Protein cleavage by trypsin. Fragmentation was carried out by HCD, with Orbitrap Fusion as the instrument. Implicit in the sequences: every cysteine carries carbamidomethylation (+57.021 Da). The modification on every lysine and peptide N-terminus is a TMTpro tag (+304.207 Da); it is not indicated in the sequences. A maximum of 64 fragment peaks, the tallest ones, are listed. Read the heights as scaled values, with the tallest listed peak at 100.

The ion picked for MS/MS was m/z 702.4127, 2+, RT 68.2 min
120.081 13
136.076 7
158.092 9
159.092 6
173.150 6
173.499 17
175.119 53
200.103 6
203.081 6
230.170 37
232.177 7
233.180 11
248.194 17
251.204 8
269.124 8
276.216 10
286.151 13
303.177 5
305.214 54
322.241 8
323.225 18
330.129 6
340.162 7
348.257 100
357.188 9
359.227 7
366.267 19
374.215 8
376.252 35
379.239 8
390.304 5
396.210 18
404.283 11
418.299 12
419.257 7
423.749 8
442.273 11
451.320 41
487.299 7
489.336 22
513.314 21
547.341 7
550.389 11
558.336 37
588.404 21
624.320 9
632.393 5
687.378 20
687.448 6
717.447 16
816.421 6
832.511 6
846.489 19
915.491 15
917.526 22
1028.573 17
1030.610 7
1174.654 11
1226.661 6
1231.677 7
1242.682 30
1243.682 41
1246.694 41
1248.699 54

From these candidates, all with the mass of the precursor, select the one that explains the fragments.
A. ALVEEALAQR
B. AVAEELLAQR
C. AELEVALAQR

ALVEEALAQR, option A.

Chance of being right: 99%
Assignments: 175.119: y1; 303.177: y2; 374.215: y3; 487.299: y4; 558.336: y5; 687.378: y6; 816.421: y7; 915.491: y8; 1028.573: y9; 376.252: b1; 489.336: b2; 588.404: b3; 717.447: b4; 846.489: b5; 917.526: b6; 1030.610: b7; 158.092: y1-NH3; 286.151: y2-NH3; 357.188: y3-NH3; 348.257: a1; 200.103: internal AQ; 330.129: internal EEA; 305.214: intact tag